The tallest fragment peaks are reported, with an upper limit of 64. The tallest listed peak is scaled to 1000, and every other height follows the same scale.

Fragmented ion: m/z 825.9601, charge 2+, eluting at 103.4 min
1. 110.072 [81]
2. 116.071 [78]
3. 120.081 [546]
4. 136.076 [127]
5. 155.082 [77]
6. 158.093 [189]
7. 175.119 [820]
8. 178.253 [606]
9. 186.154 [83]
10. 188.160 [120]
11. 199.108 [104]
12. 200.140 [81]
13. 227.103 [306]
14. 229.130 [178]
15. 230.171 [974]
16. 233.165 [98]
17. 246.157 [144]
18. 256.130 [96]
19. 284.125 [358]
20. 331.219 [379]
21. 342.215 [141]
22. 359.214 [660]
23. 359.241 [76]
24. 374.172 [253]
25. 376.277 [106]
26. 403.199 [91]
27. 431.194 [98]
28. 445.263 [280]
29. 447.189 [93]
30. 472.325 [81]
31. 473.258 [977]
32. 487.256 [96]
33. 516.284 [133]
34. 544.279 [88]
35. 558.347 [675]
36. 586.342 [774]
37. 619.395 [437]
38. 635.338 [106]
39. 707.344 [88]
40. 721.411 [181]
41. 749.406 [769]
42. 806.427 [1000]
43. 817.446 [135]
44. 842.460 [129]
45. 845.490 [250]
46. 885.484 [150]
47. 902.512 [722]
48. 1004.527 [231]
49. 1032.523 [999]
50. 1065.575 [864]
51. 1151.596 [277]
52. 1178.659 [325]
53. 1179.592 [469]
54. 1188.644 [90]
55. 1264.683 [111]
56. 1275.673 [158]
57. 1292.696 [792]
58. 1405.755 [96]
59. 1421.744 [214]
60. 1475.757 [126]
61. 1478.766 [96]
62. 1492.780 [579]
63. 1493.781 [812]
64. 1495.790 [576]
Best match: (tmt)-ENIYGPEFLLAR (prob. 0.99)
Modified residues: a TMT 6/10/11-plex tag on the N-terminus; Molecular formula: C74[13C]4H120N17[15N]O21; Theoretical neutral mass: 1649.8980 Da; Mass error: +4.6 ppm; Share of listed intensity explained: 73%; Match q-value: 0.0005; Measured neutral mass: 1649.906 Da; Stretches of unproven order: P6-E7
Fragment assignments:
1. 110.072 [81] [unassigned]
2. 116.071 [78] [unassigned]
3. 120.081 [546] [Imm-F]
4. 136.076 [127] [Imm-Y]
5. 155.082 [77] [GP internal]
6. 158.093 [189] [y1-NH3+]
7. 175.119 [820] [y1+]
8. 178.253 [606] [unassigned]
9. 186.154 [83] [unassigned]
10. 188.160 [120] [unassigned]
11. 199.108 [104] [PE-CO internal]
12. 200.140 [81] [unassigned]
13. 227.103 [306] [PE internal]
14. 229.130 [178] [y2-NH3+]
15. 230.171 [974] [cleaved tag]
16. 233.165 [98] [unassigned]
17. 246.157 [144] [y2+]
18. 256.130 [96] [unassigned]
19. 284.125 [358] [GPE internal]
20. 331.219 [379] [a1+]
21. 342.215 [141] [y3-NH3+]
22. 359.214 [660] [b1+]
23. 359.241 [76] [y3+]
24. 374.172 [253] [PEF internal]
25. 376.277 [106] [unassigned]
26. 403.199 [91] [unassigned]
27. 431.194 [98] [GPEF internal]
28. 445.263 [280] [a2+]
29. 447.189 [93] [YGPE internal]
30. 472.325 [81] [y4+]
31. 473.258 [977] [b2+]
32. 487.256 [96] [PEFL internal]
33. 516.284 [133] [unassigned]
34. 544.279 [88] [unassigned]
35. 558.347 [675] [a3+]
36. 586.342 [774] [b3+]
37. 619.395 [437] [y5+]
38. 635.338 [106] [unassigned]
39. 707.344 [88] [unassigned]
40. 721.411 [181] [a4+]
41. 749.406 [769] [b4+]
42. 806.427 [1000] [b5+]
43. 817.446 [135] [prec-NH3++]
44. 842.460 [129] [unassigned]
45. 845.490 [250] [y7+]
46. 885.484 [150] [unassigned]
47. 902.512 [722] [y8+]
48. 1004.527 [231] [a7+]
49. 1032.523 [999] [b7+]
50. 1065.575 [864] [y9+]
51. 1151.596 [277] [a8+]
52. 1178.659 [325] [y10+]
53. 1179.592 [469] [b8+]
54. 1188.644 [90] [unassigned]
55. 1264.683 [111] [unassigned]
56. 1275.673 [158] [y11-NH3+]
57. 1292.696 [792] [unassigned]
58. 1405.755 [96] [b10+]
59. 1421.744 [214] [unassigned]
60. 1475.757 [126] [unassigned]
61. 1478.766 [96] [unassigned]
62. 1492.780 [579] [unassigned]
63. 1493.781 [812] [unassigned]
64. 1495.790 [576] [unassigned]

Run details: Organism of origin: Desulfitobacterium hafniense DCB-2. Conditions of this sample: strain: DCB-2; material: cells; extract: OFF-Gel peptide fraction; fraction: 02. Protease used: trypsin. Run on Orbitrap Fusion Lumos, fragmented with HCD.